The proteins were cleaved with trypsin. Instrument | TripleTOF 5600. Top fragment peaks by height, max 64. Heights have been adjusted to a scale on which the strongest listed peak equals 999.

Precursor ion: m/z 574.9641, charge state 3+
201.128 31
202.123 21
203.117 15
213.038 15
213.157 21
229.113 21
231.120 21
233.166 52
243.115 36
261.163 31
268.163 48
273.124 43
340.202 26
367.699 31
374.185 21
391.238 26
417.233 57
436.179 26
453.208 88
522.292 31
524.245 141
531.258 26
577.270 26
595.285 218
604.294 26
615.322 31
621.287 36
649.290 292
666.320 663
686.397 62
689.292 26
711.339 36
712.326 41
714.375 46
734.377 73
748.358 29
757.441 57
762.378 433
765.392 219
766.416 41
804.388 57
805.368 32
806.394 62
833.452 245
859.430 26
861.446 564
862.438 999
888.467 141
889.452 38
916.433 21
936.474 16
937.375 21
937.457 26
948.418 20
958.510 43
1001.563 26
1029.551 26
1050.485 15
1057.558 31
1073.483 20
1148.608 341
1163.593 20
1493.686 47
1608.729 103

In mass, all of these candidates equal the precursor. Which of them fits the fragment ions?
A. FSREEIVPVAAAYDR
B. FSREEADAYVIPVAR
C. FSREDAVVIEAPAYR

A; FSREEIVPVAAAYDR.

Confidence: confident, 99%
Explained peaks:
862.438: y8
666.320: y6
861.446: b7
762.378: b6
649.290: b5
833.452: a7
765.392: y7
595.285: y5
524.245: y4
453.208: y3
268.163: internal PVA
273.124: y2-NH3
958.510: b8
1057.558: b9
748.358: y7-NH3
436.179: y3-NH3
577.270: y5-H2O
374.185: b3-NH3
213.157: internal IV